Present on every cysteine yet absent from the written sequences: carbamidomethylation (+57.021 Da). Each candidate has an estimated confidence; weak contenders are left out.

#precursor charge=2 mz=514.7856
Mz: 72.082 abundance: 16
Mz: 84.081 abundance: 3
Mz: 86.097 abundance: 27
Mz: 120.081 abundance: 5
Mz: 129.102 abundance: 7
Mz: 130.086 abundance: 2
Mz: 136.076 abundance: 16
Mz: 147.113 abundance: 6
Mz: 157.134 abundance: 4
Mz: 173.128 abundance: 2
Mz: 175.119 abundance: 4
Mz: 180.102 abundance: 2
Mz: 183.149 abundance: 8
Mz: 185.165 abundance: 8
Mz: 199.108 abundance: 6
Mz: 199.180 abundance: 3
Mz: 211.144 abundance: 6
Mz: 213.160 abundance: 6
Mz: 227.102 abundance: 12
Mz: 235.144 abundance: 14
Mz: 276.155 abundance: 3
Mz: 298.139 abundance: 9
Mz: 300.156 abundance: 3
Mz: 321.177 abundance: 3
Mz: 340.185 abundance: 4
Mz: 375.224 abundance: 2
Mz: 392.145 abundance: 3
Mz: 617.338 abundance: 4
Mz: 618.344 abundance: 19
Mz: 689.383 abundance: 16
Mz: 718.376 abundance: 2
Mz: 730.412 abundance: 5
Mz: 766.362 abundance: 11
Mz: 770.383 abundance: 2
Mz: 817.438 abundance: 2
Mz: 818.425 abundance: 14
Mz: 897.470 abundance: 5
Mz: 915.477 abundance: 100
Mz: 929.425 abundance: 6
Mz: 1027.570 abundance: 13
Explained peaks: 147.113 y1, 321.177 y3, 618.344 y6, 689.383 y7, 818.425 y8, 915.477 y9, 211.144 b2, 340.185 b3, 129.102 y1-H2O, 130.086 y1-NH3, 897.470 y9-H2O, 183.149 a2, 199.108 int(PE-CO), 227.102 int(PE), 298.139 int(PEA), 84.081 imm. K-NH3, 86.097 imm. L/I
Leading candidate: LPEAPSLSSK
Conf.: 0.99
Modifications: none
Elemental formula: C45H77N11O16
Calculated mass: 1027.5550 Da
Intensity explained: 64%
Order not shown by the fragments: P5-L7

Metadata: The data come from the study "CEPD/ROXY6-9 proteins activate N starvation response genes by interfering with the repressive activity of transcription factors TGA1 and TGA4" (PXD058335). Source organism: Arabidopsis thaliana. The sample: strain: Col-0; material: root; treatment: biotin 150 µM, 1 h; extract: streptavidin pull-down of biotinylated proteins. Digestion of the proteins employed trypsin. Instrument = Q Exactive HF. Multiply charged fragments may be listed at their singly charged m/z, since the data were charge-deconvoluted.